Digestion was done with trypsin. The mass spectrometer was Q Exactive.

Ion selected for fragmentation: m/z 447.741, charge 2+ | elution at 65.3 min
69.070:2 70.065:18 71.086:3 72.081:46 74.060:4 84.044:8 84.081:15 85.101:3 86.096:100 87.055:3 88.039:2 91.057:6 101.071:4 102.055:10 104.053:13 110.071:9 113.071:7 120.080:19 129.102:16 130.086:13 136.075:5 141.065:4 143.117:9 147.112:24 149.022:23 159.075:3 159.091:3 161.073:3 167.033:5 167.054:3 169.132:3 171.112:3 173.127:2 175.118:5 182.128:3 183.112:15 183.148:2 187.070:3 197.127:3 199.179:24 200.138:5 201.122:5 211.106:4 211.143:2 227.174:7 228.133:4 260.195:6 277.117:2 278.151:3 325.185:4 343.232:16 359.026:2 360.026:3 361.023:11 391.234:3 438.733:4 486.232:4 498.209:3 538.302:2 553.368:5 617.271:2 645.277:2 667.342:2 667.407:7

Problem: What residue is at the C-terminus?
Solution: K, lysine.

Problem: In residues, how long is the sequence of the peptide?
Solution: A total of 7 residues.

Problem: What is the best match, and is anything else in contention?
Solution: QVEFMIK
How sure: very high, 99%

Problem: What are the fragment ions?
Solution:
- 147.112: y1 +K
- 260.195: y2 +I
- 391.234: y3 +M
- 538.302: y4 +F
- 667.342: y5 +E
- 228.133: b2 +QV
- 129.102: y1-H2O
- 130.086: y1-NH3
- 211.106: b2-NH3
- 486.232: b4-H2O
- 617.271: b5-H2O
- 101.071: a1
- 200.138: a2
- 438.733: prec-H2O++
- 277.117: internal EF
- 72.081: imm V
- 84.044: imm E-H2O
- 84.081: imm K-NH3
- 86.096: imm L/I
- 102.055: imm E
- 104.053: imm M
- 120.080: imm F

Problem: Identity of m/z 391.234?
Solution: The ion observed at m/z 391.234 is y3. It represents the last 3 residues (MIK), charge 1+.